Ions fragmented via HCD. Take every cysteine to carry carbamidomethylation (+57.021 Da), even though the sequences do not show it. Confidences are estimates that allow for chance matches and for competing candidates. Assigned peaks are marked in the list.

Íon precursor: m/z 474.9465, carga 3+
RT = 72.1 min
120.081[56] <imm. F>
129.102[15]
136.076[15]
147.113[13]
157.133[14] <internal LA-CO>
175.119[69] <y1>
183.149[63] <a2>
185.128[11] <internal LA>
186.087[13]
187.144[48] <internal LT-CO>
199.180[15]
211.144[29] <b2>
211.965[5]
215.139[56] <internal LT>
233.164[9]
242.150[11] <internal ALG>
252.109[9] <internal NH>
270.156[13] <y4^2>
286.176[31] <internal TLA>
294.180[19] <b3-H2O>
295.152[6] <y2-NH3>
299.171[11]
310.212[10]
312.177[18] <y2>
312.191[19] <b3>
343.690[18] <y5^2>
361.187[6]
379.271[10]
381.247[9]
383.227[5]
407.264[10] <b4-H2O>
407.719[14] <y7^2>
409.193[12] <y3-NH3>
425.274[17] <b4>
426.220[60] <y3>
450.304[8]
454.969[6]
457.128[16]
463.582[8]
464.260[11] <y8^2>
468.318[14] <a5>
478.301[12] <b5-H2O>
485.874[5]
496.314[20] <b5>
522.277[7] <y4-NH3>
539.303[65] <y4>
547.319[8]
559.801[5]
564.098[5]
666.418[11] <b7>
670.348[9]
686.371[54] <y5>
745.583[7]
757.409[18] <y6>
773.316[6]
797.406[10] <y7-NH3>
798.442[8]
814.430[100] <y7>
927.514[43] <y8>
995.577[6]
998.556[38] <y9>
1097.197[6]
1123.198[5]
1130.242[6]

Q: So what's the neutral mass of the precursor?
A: First m/z − 1.00728, then × 3: 1421.818 Da.

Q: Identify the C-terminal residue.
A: R (arginine).

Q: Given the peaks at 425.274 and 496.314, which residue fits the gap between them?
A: The match is alanine (A): gap 71.040, residue mass 71.037.

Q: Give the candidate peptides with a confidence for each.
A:
  PLTLALGAFLNHR 0.99